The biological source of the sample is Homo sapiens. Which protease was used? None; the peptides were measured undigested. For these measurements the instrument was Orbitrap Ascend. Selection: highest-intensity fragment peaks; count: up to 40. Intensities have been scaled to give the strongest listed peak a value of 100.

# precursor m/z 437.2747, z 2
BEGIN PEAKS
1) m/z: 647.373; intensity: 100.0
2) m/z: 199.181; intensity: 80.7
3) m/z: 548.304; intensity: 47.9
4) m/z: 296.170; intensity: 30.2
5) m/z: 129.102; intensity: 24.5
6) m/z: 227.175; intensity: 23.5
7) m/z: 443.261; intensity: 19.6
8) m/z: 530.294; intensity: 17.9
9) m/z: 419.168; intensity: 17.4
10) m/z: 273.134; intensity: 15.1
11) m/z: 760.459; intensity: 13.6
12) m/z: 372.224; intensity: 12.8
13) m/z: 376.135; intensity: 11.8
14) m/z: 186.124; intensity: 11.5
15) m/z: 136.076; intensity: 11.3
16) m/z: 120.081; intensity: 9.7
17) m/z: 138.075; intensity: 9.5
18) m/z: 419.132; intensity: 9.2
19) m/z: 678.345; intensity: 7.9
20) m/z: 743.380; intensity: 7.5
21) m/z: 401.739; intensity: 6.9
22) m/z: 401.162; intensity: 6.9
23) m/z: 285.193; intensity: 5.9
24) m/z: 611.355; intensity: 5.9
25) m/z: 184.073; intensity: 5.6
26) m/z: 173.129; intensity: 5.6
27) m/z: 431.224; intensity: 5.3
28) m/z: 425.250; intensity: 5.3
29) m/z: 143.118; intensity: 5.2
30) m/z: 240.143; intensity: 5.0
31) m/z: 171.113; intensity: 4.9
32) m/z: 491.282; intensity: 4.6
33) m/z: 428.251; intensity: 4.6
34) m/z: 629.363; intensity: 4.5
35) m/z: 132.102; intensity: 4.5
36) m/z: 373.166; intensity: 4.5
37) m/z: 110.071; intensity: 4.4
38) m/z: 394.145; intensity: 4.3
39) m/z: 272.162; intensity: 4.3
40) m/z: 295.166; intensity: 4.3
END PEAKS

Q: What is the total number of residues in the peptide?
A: The peptide is 9 residues long.

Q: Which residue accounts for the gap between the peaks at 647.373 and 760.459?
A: Gap 113.086: leucine or isoleucine (L/I), residue mass 113.084.

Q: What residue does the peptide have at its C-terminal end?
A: Valine, symbol V.

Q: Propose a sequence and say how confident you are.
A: LLVGKSASV
Certainty: 99%
Other contenders: none

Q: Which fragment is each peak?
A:
| m/z | ion |
|---|---|
| 491.282 | y5 |
| 548.304 | y6 |
| 647.373 | y7 |
| 760.459 | y8 |
| 227.175 | b2 |
| 530.294 | y6-18 |
| 629.363 | y7-18 |
| 199.181 | a2 |
| 186.124 | internal-GK |
| 285.193 | internal-VGK |
| 372.224 | internal-VGKS |

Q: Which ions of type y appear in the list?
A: y5, y6, y7 and y8.

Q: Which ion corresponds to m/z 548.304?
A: The ion observed at m/z 548.304 is y6. It represents the last 6 residues (GKSASV), charge 1+.